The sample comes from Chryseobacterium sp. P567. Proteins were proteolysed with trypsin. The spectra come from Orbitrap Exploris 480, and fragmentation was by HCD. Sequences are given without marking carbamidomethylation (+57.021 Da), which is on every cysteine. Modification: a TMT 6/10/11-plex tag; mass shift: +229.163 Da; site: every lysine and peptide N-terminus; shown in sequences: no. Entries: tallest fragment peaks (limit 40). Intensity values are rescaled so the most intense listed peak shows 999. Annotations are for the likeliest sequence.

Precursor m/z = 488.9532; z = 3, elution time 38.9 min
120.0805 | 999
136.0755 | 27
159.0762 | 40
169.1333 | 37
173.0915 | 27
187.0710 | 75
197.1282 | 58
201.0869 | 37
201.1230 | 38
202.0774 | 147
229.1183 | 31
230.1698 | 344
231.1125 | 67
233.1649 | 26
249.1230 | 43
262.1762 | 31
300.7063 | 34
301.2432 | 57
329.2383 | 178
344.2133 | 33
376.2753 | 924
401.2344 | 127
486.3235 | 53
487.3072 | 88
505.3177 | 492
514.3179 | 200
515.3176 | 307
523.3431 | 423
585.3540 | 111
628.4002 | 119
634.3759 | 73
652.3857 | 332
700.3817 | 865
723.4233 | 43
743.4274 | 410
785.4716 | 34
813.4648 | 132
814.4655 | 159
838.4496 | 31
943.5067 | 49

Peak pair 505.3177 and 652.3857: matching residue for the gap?
Gap of 147.0680 observed, consistent with residue mass 147.0684 for phenylalanine (F).

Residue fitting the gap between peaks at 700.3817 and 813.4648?
The residue mass of leucine or isoleucine (L/I) is 113.0841, which matches the gap of 113.0831.

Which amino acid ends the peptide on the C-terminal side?
Lysine (K)

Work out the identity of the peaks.
376.2753 [y1], 505.3177 [y2], 652.3857 [y3], 344.2133 [b1], 401.2344 [b2], 514.3179 [b3], 585.3540 [b4], 700.3817 [b5], 813.4648 [b6], 487.3072 [y2-H2O], 634.3759 [y3-H2O], 943.5067 [b7-NH3], 486.3235 [a3], 785.4716 [a6], 159.0762 [int. AD-CO], 187.0710 [int. AD], 201.1230 [int. DL-CO], 229.1183 [int. DL], 120.0805 [imm. F], 230.1698 [whole tag]

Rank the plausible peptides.
NGLADLFEK - 99%